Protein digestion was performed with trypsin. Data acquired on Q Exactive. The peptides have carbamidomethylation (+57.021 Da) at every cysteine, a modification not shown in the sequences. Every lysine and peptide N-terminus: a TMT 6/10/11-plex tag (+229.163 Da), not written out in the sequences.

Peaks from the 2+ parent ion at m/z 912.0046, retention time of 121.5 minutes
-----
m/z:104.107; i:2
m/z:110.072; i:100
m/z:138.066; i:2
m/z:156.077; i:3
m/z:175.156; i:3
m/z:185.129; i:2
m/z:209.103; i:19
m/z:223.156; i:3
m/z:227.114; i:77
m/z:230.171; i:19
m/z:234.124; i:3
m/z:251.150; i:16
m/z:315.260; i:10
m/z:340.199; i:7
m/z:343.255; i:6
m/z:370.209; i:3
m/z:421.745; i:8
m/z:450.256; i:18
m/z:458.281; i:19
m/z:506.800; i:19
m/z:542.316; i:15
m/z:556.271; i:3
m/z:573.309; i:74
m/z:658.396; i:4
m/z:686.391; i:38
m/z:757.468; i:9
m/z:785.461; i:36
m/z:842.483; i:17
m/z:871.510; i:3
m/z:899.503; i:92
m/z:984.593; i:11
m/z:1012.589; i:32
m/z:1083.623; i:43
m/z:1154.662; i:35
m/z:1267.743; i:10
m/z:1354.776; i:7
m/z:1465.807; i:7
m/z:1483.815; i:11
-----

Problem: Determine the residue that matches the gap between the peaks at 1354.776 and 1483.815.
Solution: The interval measures 129.039 and matches glutamate (E), residue mass 129.043.

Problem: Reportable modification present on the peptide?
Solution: None.

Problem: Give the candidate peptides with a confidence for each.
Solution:
- IDDLVGGLAALSELHA (prob. 99%)

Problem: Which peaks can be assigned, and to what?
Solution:
110.072 → imm. H
185.129 → int(LA)
209.103 → y2-H2O
223.156 → int(LH-CO)
227.114 → y2
230.171 → tag ion
251.150 → int(LH)
315.260 → a1
340.199 → y3
343.255 → b1
458.281 → b2
556.271 → y5
573.309 → b3
658.396 → a4
686.391 → b4
757.468 → a5
785.461 → b5
842.483 → b6
871.510 → a7
899.503 → b7
984.593 → a8
1012.589 → b8
1083.623 → b9
1154.662 → b10
1267.743 → b11
1354.776 → b12
1465.807 → b13-H2O
1483.815 → b13